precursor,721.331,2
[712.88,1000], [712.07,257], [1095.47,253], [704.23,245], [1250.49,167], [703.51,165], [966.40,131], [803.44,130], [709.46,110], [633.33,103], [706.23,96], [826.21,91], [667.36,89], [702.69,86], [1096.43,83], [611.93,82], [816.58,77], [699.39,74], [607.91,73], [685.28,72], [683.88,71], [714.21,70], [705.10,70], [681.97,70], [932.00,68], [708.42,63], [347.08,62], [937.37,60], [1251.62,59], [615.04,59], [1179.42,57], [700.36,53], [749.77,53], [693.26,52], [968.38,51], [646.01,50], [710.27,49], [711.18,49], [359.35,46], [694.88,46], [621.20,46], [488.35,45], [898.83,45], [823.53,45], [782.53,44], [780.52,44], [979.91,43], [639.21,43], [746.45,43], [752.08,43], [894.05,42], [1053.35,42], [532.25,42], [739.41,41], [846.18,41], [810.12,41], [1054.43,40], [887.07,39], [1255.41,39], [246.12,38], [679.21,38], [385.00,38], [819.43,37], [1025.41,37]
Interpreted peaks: 712.07 is prec-H2O 2+ | 1095.47 is y9 | 966.40 is y8 | 803.44 is y7 | 633.33 is y5 | 1096.43 is y9 isotope | 347.08 is b2 | 621.20 is b4-H2O | 639.21 is b4 | 746.45 is y6 | 532.25 is y4 | 1255.41 is y10 | 385.00 is y3
Call: WC(+57.02)EYGLTFTEK(+8.01)
Match probability: 99%
Could also be: none close
Theoretical neutral mass: 1440.6475 Da; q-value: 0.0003; From protein: Non-selective voltage-gated ion channel VDAC2 (VDAC2, P45880); Neutral mass: 1440.647 Da

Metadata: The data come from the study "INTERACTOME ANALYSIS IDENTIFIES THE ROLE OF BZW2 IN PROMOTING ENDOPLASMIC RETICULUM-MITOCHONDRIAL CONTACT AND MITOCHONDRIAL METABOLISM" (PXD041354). The sample was prepared from Homo sapiens. Digestion was done with trypsin. Setup: Orbitrap Fusion, CID. Expect fragment mass errors of up to 0.5 m/z.